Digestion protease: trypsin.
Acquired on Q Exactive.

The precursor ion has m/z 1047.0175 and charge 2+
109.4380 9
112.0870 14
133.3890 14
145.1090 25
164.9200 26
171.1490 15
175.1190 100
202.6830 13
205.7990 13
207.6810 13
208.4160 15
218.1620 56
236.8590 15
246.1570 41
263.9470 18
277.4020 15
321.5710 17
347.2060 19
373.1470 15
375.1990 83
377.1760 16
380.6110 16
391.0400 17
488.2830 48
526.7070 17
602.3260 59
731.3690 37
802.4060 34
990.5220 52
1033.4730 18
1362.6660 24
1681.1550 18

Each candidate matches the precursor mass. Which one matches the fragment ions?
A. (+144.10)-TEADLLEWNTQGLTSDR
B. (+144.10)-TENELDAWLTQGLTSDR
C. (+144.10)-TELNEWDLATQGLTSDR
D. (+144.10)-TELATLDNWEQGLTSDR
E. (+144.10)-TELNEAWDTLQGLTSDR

E

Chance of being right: 99%
Peak assignments: y1+ 175.12, b2+ 375.20, b4+ 602.33, a1+ 218.16, y9+ 990.52, b3+ 488.28, b1+ 246.16, b5+ 731.37, b6+ 802.41, intact tag 145.11, y12+ 1362.67, a2+ 347.21, y3+ 377.18, immonium R-NH3 112.09